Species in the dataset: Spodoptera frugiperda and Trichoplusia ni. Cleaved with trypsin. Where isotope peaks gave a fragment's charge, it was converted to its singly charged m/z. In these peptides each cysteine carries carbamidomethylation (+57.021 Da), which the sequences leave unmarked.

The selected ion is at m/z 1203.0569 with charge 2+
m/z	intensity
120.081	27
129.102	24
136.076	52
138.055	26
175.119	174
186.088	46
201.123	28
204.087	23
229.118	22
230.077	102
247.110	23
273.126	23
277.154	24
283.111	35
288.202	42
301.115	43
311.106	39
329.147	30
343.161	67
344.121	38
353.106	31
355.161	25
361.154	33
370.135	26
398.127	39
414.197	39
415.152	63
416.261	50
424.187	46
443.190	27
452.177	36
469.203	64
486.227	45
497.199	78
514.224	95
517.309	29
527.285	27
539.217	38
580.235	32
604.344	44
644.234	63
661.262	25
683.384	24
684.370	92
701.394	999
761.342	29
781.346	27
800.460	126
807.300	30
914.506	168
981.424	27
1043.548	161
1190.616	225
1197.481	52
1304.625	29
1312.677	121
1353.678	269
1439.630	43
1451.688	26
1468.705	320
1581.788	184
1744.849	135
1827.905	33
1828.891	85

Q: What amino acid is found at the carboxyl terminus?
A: Arginine, symbol R.

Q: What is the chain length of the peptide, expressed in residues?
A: It has 20 residues.

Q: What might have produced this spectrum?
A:
* ANDNVM[+15.9949]YLDYFENVPSTQIR: 99%

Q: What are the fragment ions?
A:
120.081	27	immonium F
129.102	24	none
136.076	52	immonium Y
138.055	26	none
175.119	174	y1
186.088	46	b2
201.123	28	int LD-CO
204.087	23	none
229.118	22	int LD
230.077	102	int ND
247.110	23	int VM[+15.9949]
273.126	23	none
277.154	24	int YL
283.111	35	int M[+15.9949]Y-CO
288.202	42	y2
301.115	43	b3
311.106	39	int M[+15.9949]Y
329.147	30	int DNV
343.161	67	int ENV
344.121	38	int NDN
353.106	31	none
355.161	25	none
361.154	33	int NVM[+15.9949]
370.135	26	none
398.127	39	b4-NH3
414.197	39	int PSTQ
415.152	63	none
416.261	50	y3
424.187	46	int M[+15.9949]YL
443.190	27	int NDNV
452.177	36	none
469.203	64	none
486.227	45	a5
497.199	78	b5-NH3
514.224	95	b5
517.309	29	y4
527.285	27	int PSTQI
539.217	38	int M[+15.9949]YLD
580.235	32	none
604.344	44	y5
644.234	63	b6-NH3
661.262	25	b6
683.384	24	y6-H2O
684.370	92	y6-NH3
701.394	999	y6
761.342	29	none
781.346	27	none
800.460	126	y7
807.300	30	b7-NH3
914.506	168	y8
981.424	27	none
1043.548	161	y9
1190.616	225	y10
1197.481	52	b10-H2O
1304.625	29	none
1312.677	121	none
1353.678	269	y11
1439.630	43	none
1451.688	26	y12-NH3
1468.705	320	y12
1581.788	184	y13
1744.849	135	y14
1827.905	33	none
1828.891	85	none

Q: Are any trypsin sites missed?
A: None present.

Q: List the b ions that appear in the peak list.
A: b2, b3, b5 and b6.

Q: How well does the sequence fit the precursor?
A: Error -0.5 ppm vs. calculated m/z 1203.0575.